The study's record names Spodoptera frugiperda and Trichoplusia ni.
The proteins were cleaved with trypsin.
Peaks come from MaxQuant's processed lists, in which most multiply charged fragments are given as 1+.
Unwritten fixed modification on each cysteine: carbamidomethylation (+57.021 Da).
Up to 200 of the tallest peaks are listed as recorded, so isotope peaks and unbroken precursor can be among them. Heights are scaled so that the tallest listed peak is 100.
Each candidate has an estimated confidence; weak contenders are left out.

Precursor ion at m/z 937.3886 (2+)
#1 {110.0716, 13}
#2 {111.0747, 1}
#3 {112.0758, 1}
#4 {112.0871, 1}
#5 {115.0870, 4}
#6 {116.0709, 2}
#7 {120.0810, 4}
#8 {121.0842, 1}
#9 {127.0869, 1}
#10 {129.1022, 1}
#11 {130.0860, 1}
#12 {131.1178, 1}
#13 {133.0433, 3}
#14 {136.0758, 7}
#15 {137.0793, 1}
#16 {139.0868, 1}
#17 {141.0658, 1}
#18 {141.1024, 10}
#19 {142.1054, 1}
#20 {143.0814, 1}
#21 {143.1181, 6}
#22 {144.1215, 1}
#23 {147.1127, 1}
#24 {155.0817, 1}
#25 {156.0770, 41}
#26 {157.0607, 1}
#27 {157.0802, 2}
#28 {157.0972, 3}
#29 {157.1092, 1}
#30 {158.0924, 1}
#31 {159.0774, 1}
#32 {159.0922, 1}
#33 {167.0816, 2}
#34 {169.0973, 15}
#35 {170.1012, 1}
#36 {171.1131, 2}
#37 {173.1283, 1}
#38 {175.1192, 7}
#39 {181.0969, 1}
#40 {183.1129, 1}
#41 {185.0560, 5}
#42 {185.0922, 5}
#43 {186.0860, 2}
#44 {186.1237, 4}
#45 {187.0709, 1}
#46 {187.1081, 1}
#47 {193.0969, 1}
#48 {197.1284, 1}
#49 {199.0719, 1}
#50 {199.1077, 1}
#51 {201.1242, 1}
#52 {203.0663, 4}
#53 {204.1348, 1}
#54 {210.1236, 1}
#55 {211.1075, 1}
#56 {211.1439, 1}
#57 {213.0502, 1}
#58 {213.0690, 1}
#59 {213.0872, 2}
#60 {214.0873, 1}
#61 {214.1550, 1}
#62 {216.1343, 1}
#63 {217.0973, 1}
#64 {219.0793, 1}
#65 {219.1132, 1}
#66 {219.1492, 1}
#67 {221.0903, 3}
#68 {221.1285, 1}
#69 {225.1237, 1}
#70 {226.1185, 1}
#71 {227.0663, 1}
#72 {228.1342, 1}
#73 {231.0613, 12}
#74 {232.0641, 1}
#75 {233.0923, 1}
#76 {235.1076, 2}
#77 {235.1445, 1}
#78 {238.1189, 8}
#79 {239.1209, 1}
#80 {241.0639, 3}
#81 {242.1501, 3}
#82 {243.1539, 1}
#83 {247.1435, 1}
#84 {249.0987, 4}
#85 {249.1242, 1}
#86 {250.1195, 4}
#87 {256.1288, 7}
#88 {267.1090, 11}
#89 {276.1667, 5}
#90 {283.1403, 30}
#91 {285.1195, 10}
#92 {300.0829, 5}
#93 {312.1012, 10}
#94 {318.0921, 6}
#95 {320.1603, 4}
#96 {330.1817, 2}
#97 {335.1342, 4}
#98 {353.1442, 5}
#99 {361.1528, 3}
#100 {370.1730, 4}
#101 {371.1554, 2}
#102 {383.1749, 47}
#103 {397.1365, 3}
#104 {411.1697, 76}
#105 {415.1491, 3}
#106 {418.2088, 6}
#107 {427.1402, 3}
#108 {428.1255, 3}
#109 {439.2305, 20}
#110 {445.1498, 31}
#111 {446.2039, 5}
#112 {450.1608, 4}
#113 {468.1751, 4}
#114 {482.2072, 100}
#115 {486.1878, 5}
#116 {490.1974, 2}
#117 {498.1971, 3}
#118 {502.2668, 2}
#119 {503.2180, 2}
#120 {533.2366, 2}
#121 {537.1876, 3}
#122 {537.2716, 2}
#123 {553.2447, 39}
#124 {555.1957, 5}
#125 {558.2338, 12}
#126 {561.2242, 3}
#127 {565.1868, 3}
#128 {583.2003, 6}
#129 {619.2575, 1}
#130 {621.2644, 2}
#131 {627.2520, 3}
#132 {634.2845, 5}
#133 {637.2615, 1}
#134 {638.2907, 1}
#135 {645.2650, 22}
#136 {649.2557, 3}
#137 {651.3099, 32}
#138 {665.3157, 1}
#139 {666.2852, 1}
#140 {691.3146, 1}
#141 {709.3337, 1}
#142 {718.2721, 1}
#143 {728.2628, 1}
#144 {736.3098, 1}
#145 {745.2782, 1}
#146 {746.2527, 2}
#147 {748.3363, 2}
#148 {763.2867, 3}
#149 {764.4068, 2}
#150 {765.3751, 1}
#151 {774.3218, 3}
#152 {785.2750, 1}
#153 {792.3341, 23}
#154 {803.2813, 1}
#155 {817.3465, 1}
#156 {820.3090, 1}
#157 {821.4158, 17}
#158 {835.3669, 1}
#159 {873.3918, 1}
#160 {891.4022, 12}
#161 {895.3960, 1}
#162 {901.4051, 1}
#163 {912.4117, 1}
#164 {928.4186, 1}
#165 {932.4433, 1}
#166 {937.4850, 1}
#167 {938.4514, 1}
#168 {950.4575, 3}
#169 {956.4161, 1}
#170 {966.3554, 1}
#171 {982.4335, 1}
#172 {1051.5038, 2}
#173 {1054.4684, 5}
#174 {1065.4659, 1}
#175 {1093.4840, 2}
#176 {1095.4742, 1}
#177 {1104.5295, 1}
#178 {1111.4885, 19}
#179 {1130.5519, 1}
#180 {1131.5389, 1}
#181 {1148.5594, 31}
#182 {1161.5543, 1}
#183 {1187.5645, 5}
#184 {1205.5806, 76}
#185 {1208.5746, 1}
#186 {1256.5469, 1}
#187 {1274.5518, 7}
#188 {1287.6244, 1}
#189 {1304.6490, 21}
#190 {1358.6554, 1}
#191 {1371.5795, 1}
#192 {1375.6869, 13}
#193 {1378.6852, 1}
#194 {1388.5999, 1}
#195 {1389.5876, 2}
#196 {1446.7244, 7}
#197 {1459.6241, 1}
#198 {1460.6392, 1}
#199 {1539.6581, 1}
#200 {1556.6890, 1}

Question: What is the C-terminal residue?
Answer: H = histidine.

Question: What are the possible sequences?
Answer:
#1 DDSPANYGYVFSLCEH	99%

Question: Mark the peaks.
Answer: 110.0716 = immonium H; 111.0747 = immonium H+i; 120.0810 = immonium F; 121.0842 = immonium F+i; 133.0433 = immonium C(cam); 136.0758 = immonium Y; 137.0793 = immonium Y+i; 156.0770 = y1; 157.0802 = y1+i; 203.0663 = a2; 213.0502 = b2-18; 231.0613 = b2; 232.0641 = b2+i; 238.1189 = internal SPA-18; 239.1209 = internal SPA-18+i; 256.1288 = internal SPA; 267.1090 = y2-18; 283.1403 = internal PAN; 285.1195 = y2; 300.0829 = b3-18; 318.0921 = b3; 320.1603 = internal GYV; 335.1342 = internal NYG; 361.1528 = internal SLC; 370.1730 = internal SPAN; 371.1554 = internal DSPA; 397.1365 = b4-18; 415.1491 = b4; 427.1402 = y3-18; 445.1498 = y3; 446.2039 = internal PANY; 468.1751 = b5-18; 486.1878 = b5; 490.1974 = internal SLCE; 498.1971 = internal NYGY; 558.2338 = y4; 583.2003 = b6-17; 627.2520 = y5-18; 645.2650 = y5; 666.2852 = internal PANYGY; 745.2782 = b7-18; 763.2867 = b7; 774.3218 = y6-18; 792.3341 = y6; 803.2813 = b8-17; 820.3090 = b8; 873.3918 = y7-18; 891.4022 = y7; 966.3554 = b9-17; 1054.4684 = y8; 1093.4840 = y9-18; 1111.4885 = y9; 1256.5469 = y10-18; 1274.5518 = y10; 1371.5795 = y11-17; 1388.5999 = y11; 1459.6241 = y12; 1460.6392 = y12+i; 1539.6581 = y13-17; 1556.6890 = y13

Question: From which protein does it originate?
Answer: Dolichyl-diphosphooligosaccharide--protein glycosyltransferase subunit 2 (SFRICE_017596, A0A2H1W5E4, Spodoptera frugiperda), residues 151 to 166 (shared; other genes: 1).

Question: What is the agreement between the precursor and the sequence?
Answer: m/z calculated: 937.3885. Resulting error: +0.1 ppm.

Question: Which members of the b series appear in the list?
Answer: b2, b3, b4, b5, b7 and b8.